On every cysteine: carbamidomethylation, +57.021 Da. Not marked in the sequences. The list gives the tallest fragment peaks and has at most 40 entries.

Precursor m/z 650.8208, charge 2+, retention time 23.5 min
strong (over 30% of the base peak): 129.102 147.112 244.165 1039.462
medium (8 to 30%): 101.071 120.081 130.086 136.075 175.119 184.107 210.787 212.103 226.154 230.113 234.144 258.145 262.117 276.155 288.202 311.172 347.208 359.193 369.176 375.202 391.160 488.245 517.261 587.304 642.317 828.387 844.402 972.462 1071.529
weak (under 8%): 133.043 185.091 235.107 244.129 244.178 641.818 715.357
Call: QTVGAENEIDPK
ID confidence: 0.99
Modifications: none | Molecular formula: C54H89N15O22 | Calculated mass: 1299.6307 Da | Mass error: -2.8 ppm | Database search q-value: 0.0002 | Measured neutral mass: 1299.627 Da
Marked peaks: 147.11 is y1, 244.17 is y2, 359.19 is y3, 715.36 is y6, 844.40 is y7, 972.46 is y9, 1071.53 is y10, 230.11 is b2, 129.10 is y1-H2O, 130.09 is y1-NH3, 226.15 is y2-H2O, 212.10 is b2-H2O, 311.17 is b3-H2O, 369.18 is b4-NH3, 1039.46 is b10-H2O, 101.07 is a1, 641.82 is p-H2O²⁺, 258.15 is int TVG, 642.32 is p-H2O²⁺ 13C

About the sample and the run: Sampled organism(s): Actinia fragacea. The sample: material: nematocysts; extract: SDT buffer protein extract, trypsin digest. Proteins were cut into peptides with trypsin. Instrument of acquisition: Q Exactive HF.